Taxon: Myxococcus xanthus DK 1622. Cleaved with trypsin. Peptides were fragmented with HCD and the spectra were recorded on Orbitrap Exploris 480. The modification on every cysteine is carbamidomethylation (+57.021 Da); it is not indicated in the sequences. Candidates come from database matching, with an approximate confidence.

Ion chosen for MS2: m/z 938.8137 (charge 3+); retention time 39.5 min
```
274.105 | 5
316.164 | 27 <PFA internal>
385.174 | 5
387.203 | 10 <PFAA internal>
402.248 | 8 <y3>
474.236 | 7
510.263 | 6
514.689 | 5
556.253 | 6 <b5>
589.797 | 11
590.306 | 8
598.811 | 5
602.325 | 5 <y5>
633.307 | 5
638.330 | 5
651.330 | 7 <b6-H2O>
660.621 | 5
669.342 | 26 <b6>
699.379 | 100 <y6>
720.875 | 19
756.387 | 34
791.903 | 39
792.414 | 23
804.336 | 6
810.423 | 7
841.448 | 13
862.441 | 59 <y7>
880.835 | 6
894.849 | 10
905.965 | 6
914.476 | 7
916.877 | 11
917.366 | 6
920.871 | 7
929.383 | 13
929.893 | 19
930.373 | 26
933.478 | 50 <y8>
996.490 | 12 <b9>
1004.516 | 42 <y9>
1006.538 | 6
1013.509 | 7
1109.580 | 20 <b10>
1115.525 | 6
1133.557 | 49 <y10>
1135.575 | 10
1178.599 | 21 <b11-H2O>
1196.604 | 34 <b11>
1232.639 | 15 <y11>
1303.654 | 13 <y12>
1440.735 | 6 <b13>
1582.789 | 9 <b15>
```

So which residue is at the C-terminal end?
That is arginine (R).

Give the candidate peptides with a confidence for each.
IPEESLPTELSPFAAVEAAYPAELNR 0.98

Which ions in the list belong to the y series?
y3, y5, y6, y7, y8, y9, y10, y11 and y12.